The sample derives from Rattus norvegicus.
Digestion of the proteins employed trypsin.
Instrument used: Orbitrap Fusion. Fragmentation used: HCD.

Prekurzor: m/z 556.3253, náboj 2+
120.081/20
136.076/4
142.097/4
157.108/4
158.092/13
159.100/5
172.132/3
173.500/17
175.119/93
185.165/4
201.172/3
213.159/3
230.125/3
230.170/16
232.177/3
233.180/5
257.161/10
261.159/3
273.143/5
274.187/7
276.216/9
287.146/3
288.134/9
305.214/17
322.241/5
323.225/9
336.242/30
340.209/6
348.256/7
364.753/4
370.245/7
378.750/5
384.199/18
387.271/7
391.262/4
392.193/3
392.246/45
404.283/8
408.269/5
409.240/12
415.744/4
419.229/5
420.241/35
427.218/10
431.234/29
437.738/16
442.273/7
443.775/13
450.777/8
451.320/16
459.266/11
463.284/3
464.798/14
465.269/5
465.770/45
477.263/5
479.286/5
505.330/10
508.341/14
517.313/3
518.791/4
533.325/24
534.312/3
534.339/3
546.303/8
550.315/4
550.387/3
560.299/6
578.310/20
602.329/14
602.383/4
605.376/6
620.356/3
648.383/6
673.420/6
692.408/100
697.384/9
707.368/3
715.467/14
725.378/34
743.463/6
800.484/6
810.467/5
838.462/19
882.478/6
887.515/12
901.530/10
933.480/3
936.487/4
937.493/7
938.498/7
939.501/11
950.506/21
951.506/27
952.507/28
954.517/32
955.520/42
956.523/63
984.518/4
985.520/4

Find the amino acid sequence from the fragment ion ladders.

The neutral mass is 1110.636 Da for the 2+ precursor at m/z 556.3253.

y series, reading in from the C-terminus, initial value water plus a proton (19.018):
y1 175.119: +156.101 = R
y2 274.187: +99.068 = V
y3 387.271: +113.084 = L/I
y4 534.339: +147.068 = F
y6 692.408: +158.069 = possibly A + S, or G + T (order not shown)
Taking the last y ion from MH+ leaves 419.24 = D with the terminal +304.21

The b ions, taken from the N-terminus, build up from a proton (1.007):
b1 420.241: +419.234 = D with the terminal +304.21
b2 477.263: +57.022 = G
b3 578.310: +101.047 = T
b4 725.378: +147.068 = F
b5 838.462: +113.084 = L/I
From the end of the b ladder to the whole peptide (MH+, less water): 255.17 = possibly R + V (order not shown)

Sequence matched: (+304.21)-DGTFLVR (theoretical mass 1110.636 Da). The steps do not tell L from I, so the letters chosen there are not shown by the ladders.

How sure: 99%
What each peak is: 175.119 [y1 +R], 274.187 [y2 +V], 387.271 [y3 +L], 534.339 [y4 +F], 692.408 [y6 +GT], 420.241 [b1 +(+304.21)-D], 477.263 [b2 +G], 578.310 [b3 +T], 725.378 [b4 +F], 838.462 [b5 +L], 157.108 [y1-H2O], 158.092 [y1-NH3], 257.161 [y2-NH3], 370.245 [y3-NH3], 517.313 [y4-NH3], 560.299 [b3-H2O], 707.368 [b4-H2O], 392.246 [a1], 550.315 [a3], 697.384 [a4], 810.467 [a5], 419.229 [internal-GTFL], 120.081 [immonium F], 305.214 [intact tag]